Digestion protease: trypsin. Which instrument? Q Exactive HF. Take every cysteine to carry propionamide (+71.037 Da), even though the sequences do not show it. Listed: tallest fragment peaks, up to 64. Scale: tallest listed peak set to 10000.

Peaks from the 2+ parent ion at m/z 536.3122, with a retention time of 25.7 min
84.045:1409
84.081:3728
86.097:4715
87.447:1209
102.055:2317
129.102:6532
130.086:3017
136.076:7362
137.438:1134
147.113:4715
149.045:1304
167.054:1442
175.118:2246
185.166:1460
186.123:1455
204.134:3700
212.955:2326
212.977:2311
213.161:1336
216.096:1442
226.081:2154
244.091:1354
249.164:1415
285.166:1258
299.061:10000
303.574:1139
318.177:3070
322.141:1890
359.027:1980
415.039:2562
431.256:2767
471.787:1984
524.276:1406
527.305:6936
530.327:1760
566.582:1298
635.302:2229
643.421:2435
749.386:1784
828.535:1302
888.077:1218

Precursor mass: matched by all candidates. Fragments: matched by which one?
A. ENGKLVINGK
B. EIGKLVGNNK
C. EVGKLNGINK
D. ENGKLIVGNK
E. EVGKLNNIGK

ENGKLVINGK, option A.

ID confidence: 99%
Identified fragments: 147.113 y1; 204.134 y2; 318.177 y3; 431.256 y4; 530.327 y5; 643.421 y6; 828.535 y8; 471.787 y9++; 244.091 b2; 129.102 y1-H2O; 130.086 y1-NH3; 186.123 y2-H2O; 226.081 b2-H2O; 524.276 b5-H2O; 102.055 a1; 216.096 a2; 527.305 p-H2O++; 185.166 internal LV-CO; 213.161 internal LV; 84.045 E-H2O immonium; 84.081 K-NH3 immonium; 86.097 L/I immonium